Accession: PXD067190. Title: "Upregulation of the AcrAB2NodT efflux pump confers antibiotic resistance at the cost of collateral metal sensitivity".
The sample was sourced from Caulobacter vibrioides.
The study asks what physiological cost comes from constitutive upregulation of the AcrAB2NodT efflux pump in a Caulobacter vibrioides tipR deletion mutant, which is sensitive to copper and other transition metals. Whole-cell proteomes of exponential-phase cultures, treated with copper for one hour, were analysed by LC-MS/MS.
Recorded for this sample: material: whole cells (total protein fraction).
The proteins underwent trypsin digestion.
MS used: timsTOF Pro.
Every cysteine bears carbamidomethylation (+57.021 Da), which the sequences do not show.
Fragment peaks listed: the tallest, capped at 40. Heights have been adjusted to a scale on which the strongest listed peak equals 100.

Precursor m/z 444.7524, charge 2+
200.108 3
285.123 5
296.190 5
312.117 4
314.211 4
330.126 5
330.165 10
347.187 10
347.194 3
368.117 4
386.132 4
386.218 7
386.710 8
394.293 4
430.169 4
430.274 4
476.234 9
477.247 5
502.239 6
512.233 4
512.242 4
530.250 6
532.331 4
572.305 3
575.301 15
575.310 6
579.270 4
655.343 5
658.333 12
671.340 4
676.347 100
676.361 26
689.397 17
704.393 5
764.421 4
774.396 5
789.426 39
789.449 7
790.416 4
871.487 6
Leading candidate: VITVEEAK
Estimated confidence: 0.99
Error: -6.9 ppm
Species: Caulobacter vibrioides
Peptide ends: one end was not made by the enzyme
Fragment ions:
m/z 676.347: y6
m/z 789.426: y7
m/z 575.301: y5
m/z 658.333: y6-H2O
m/z 330.165: y3-NH3
m/z 476.234: y4
m/z 386.710: y7-NH3^2+
m/z 386.218: y7-H2O^2+
m/z 330.126: int EEA
m/z 314.211: b3
m/z 312.117: int EEA-H2O
m/z 347.194: y3